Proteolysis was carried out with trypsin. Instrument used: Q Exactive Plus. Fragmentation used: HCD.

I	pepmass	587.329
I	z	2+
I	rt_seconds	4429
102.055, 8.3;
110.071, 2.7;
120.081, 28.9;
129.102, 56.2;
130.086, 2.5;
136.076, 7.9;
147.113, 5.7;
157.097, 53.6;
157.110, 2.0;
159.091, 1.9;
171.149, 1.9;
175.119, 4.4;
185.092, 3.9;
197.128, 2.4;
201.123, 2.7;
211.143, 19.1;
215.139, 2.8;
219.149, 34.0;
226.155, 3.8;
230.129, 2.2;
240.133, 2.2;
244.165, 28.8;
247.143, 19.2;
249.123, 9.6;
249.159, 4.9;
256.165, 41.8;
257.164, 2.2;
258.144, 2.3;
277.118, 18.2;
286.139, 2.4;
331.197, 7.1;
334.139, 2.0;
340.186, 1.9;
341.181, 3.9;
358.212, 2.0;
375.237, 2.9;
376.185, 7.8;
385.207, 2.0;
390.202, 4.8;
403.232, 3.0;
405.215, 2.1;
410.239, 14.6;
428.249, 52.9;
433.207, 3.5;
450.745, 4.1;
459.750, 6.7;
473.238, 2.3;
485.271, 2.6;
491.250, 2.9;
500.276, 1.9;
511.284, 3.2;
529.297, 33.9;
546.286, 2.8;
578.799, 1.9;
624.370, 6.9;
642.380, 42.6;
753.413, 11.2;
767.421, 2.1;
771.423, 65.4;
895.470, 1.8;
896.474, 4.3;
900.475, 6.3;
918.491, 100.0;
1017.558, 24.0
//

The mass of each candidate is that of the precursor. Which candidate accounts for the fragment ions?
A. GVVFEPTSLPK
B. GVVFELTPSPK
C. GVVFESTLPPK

GVVFELTPSPK, candidate B.

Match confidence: confident, 99%
Peak assignments: 147.113 -> y1; 244.165 -> y2; 331.197 -> y3; 428.249 -> y4; 529.297 -> y5; 642.380 -> y6; 771.423 -> y7; 918.491 -> y8; 459.750 -> y8++; 1017.558 -> y9; 157.097 -> b2; 256.165 -> b3; 403.232 -> b4; 130.086 -> y1-NH3; 226.155 -> y2-H2O; 410.239 -> y4-H2O; 511.284 -> y5-H2O; 624.370 -> y6-H2O; 753.413 -> y7-H2O; 900.475 -> y8-H2O; 450.745 -> y8-H2O++; 500.276 -> y9-H2O++; 129.102 -> a2; 375.237 -> a4; 185.092 -> int. PS; 197.128 -> int. LT-H2O; 215.139 -> int. LT; 219.149 -> int. VF-CO; 247.143 -> int. VF; 249.123 -> int. FE-CO; 277.118 -> int. FE; 286.139 -> int. TPS; 376.185 -> int. VFE; 390.202 -> int. FEL; 491.250 -> int. FELT; 102.055 -> E immonium; 120.081 -> F immonium